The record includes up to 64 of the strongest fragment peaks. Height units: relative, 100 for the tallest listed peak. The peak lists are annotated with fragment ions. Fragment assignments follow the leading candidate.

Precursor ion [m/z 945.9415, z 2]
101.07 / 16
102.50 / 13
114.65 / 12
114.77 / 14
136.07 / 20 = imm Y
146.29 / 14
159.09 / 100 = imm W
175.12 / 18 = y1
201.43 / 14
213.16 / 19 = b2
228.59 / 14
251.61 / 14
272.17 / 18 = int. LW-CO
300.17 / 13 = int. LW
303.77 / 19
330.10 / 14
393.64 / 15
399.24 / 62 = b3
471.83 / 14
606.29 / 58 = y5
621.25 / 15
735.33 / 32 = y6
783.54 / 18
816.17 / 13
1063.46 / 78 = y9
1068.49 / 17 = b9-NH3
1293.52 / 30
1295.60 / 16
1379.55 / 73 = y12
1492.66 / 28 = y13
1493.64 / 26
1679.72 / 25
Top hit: VLWLSDNPC[Carbamidomethyl]AEGPNYR
Est. probability: 0.90
Modifications: carbamidomethylation on C9
Molecular formula: C83H123N23O26S
Calculated mass: 1889.8730 Da
Bonds covered: 7 of 15
Protein: Cilia- and flagella-associated protein 410-like (LOC116294672, A0A6P8HP66)
Position in protein: 92-107

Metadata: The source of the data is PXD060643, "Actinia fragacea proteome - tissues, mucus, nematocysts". Taxonomy: Actinia fragacea. The sample: material: nematocysts; extract: SDT buffer protein extract, trypsin digest. Peptides were produced with trypsin as the protease. Instrument for these spectra: Q Exactive HF.